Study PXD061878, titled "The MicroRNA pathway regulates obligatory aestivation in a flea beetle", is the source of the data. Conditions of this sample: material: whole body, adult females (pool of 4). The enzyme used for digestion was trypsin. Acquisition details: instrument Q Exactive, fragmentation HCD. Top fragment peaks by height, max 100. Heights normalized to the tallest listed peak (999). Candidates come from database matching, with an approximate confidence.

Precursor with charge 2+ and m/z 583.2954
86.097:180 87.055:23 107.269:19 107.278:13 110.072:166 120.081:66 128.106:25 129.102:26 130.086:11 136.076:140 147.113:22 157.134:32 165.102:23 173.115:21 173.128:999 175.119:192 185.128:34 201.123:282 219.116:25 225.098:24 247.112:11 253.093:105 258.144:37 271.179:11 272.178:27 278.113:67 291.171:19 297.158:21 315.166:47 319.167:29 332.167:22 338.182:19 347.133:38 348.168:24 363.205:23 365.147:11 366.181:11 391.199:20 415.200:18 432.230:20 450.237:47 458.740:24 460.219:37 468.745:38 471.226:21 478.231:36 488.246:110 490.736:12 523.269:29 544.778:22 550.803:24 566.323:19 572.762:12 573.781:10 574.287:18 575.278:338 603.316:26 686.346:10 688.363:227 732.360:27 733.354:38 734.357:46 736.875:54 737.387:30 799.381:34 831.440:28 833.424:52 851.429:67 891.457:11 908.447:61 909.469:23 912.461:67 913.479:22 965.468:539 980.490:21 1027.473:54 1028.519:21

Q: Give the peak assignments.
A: y1 +R (175.12), y4 +PTD (488.25), y5 +S (575.28), y6 +I (688.36), y7 +Y (851.43), y8 +G (908.45), y9 +G (965.47), b2 +SI (201.12), b3 +G (258.14), b4 +G (315.17), b5 +Y (478.23), b4-H2O (297.16), b5-H2O (460.22), a2 (173.13), a5 (450.24), precursor-H2O 2+ (574.29), internal GGY (278.11), internal IGGY (391.20), Imm-L/I (86.10), Imm-Y (136.08)

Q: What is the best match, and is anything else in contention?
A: SIGGYISPTDR
Probability: 99%

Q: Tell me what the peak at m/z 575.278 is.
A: At m/z 575.278 the ion is y5, which denotes the last 5 residues (SPTDR), charge 1+.